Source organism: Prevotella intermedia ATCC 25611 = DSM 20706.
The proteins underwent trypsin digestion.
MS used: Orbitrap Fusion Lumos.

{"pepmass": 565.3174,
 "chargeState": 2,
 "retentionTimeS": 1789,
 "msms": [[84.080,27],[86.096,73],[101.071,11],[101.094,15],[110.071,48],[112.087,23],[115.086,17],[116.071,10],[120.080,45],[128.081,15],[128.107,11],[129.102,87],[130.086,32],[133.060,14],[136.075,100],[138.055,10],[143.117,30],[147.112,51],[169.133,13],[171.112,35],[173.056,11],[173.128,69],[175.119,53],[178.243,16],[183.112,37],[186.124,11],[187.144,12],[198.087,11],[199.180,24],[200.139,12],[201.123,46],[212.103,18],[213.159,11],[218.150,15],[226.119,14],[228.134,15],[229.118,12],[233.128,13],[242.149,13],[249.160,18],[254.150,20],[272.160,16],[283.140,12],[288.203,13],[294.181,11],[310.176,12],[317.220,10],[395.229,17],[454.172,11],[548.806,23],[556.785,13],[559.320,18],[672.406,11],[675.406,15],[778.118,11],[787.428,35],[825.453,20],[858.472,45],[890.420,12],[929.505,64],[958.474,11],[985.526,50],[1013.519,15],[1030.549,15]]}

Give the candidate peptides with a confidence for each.
1. VTAADIQNVAK (high, 90%)

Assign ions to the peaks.
mz,ion
84.08,imm(K-NH3)
86.10,imm(L/I)
101.07,imm(Q)
129.10,y1-H2O
130.09,y1-NH3
147.11,y1
173.13,a2
183.11,b2-H2O
200.14,y2-H2O
201.12,b2
218.15,y2
254.15,b3-H2O
272.16,b3
317.22,y3
559.32,y5
672.41,y6
787.43,y7
858.47,y8
929.51,y9
1013.52,y10-NH3
1030.55,y10

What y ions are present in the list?
y1, y2, y3, y5, y6, y7, y8, y9 and y10.

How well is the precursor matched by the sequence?
The error is +5.6 ppm, given a calculated m/z of 565.3142.